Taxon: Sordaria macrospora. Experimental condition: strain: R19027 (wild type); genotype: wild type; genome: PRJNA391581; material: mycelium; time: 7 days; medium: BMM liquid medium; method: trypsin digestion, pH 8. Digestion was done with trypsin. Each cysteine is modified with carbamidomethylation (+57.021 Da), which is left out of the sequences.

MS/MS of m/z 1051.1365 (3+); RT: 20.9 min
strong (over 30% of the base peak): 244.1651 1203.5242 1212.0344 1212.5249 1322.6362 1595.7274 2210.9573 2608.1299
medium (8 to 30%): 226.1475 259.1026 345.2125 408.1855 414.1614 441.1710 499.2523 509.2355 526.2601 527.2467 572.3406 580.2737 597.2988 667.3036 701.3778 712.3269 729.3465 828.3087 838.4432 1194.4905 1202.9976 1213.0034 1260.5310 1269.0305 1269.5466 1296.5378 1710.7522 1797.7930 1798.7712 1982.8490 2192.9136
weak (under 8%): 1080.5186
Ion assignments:
m/z 244.1651: y2+ +PK
m/z 345.2125: y3+ +T
m/z 572.3406: y5+ +NL
m/z 701.3778: y6+ +E
m/z 838.4432: y7+ +H
m/z 1322.6362: y12+
m/z 1595.7274: y15+ +GSE
m/z 1710.7522: y16+ +D
m/z 1797.7930: y17+ +S
m/z 1982.8490: y19+ +GQ
m/z 2210.9573: y21+ +NN
m/z 1212.0344: y23++ +PD
m/z 1269.0305: y24++ +N
m/z 2608.1299: y25+ +A
m/z 729.3465: b8+
m/z 2192.9136: y21-H2O+
m/z 1202.9976: y23-H2O++
m/z 1203.5242: y23-NH3++
m/z 1260.5310: y24-NH3++
m/z 414.1614: b5-NH3+
m/z 526.2601: b6-H2O+
m/z 527.2467: b6-NH3+
m/z 597.2988: b7-H2O+
m/z 712.3269: b8-NH3+
m/z 259.1026: int. SNG
m/z 441.1710: int. NPDN
Putative IDs:
- ATSNGLANPDNNGQSDGSEGGQNQHENLTPK: 0.90
Modifications: none | From protein: Uncharacterized protein (SMACR_08074, A0A8S8ZPF5) | Position in protein: 362-392 | Residues whose order the peaks leave open: A1-L6, P9-D10, G13-Q14, G17-E19, G20-Q24, N27-L28, P30-K31